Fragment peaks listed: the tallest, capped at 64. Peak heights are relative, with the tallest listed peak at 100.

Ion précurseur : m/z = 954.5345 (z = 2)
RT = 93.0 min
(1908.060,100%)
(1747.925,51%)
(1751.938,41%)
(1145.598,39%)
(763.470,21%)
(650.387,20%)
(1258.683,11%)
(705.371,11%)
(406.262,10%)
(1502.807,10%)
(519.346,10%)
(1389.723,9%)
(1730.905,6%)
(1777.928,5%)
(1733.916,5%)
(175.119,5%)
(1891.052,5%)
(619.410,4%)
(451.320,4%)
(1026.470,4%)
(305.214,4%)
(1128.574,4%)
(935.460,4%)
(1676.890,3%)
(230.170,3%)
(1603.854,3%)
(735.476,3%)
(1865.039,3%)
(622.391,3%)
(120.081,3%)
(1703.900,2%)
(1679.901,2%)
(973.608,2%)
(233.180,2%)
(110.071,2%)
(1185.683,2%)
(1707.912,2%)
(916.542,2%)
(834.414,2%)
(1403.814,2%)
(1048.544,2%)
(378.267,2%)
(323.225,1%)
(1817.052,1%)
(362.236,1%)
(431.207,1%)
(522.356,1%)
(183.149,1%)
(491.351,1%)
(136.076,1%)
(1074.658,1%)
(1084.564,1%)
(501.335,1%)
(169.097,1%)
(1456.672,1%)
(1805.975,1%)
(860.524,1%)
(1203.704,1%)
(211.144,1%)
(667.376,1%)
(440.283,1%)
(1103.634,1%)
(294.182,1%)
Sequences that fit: {"[TMTpro]-TLMLPLTEGSLC[Carbamidomethyl]LR": "confident, 99%"}
Modifications: a TMTpro tag on the N-terminus and carbamidomethylation on C12
Mass error: -0.0 ppm
Intensity explained: 62%
Backbone bonds with an ion: 9 of 13
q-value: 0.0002
From protein: Mitoguardin 2 (Miga2, A6JTY1)
Species: Rattus norvegicus
Order not fixed by the main ion series: G9-L13
Ion assignments:
175.119: y1
705.371: y6
834.414: y7
935.460: y8
1048.544: y9
1145.598: y10
1258.683: y11
1389.723: y12
1502.807: y13
406.262: b1
519.346: b2
650.387: b3
763.470: b4
860.524: b5
973.608: b6
1074.658: b7
1203.704: b8
431.207: y3-NH3
1128.574: y10-NH3
501.335: b2-H2O
1185.683: b8-H2O
378.267: a1
491.351: a2
622.391: a3
735.476: a4
1908.060: prec
305.214: tag ion

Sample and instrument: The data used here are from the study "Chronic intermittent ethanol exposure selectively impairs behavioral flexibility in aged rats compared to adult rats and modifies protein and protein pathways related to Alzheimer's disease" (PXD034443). Material from Rattus norvegicus was analysed. Proteins were digested with trypsin. Instrument for these spectra: Q Exactive HF.